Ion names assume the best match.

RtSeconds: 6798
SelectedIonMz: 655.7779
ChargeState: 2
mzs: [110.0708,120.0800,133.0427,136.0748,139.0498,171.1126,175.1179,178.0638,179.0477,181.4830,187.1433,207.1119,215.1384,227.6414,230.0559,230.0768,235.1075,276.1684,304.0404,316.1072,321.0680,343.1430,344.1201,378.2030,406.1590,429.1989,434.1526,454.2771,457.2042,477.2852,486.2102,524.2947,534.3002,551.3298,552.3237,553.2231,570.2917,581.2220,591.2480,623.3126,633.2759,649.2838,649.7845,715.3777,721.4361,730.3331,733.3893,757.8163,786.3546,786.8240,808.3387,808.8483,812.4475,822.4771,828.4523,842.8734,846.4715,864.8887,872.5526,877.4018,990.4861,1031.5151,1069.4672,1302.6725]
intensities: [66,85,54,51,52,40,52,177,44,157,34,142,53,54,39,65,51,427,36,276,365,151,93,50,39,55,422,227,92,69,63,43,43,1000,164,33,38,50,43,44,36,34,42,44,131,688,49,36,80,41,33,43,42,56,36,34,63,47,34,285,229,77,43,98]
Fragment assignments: 179.0477 (y1), 316.1072 (y2), 486.2102 (y4), 633.2759 (y5), 730.3331 (y6), 877.4018 (y7), 990.4861 (y8), 321.0680 (b2), 434.1526 (b3), 581.2220 (b4), 133.0427 (a1), 406.1590 (a3), 553.2231 (a4), 110.0708 (Imm-H), 120.0800 (Imm-F)
Possible peptides: {"C[+57.0215]C[+57.0215]LFPFGLHC[+57.0215]": "confident, 99%"}
Calculated monoisotopic mass: 1309.5406 Da
Precursor error: +0.5 ppm
Bonds covered: 7 of 9
Protein match: Leucine--tRNA ligase, cytoplasmic (LARS1, Q9P2J5)
Neutral mass: 1309.541 Da
Peptide ends: one end was not made by the enzyme

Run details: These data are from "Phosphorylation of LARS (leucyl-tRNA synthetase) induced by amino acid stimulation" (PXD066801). The material is from Homo sapiens. Experimental condition: strain: HEK293T; material: cells; genotype: overexpression of FLAG-tagged LARS; extract: anti-FLAG affinity purification, in-gel digest of LARS band. For digestion, trypsin was used. Spectrometer: Orbitrap Eclipse.